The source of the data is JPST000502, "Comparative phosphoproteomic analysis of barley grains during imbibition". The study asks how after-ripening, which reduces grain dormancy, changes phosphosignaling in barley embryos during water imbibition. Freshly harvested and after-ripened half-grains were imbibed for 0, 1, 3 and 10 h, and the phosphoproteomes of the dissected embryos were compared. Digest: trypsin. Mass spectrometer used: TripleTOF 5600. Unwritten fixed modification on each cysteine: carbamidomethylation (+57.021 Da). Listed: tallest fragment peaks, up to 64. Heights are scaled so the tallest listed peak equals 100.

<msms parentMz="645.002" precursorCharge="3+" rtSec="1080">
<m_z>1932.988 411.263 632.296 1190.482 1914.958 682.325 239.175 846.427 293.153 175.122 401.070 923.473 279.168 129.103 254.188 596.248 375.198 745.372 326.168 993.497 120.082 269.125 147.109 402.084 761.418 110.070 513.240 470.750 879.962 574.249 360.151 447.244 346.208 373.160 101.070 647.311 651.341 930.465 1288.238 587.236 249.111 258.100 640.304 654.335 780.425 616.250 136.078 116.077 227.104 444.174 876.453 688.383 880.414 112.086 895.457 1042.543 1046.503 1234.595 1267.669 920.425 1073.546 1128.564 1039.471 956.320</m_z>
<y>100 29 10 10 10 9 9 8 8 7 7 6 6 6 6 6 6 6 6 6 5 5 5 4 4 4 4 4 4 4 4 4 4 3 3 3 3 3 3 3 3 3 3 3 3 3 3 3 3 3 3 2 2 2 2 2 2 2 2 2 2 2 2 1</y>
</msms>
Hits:
1. QRREELQFTLQEAER: 0.90
Molecular formula: C81H133N27O28; Bonds covered: 6 of 14; Measured neutral mass: 1931.984 Da; Residues the ladder does not order: Q1-Q7, Q11-E12, A13-E14
Annotation:
101.070: a1
112.086: imm(R-NH3)
120.082: imm(F)
175.122: y1
375.198: y3
470.750: b7(2+)
632.296: y5
651.341: b10(2+)
682.325: b5-NH3
745.372: y6
846.427: y7
923.473: b7-NH3
993.497: y8
1932.988: precursor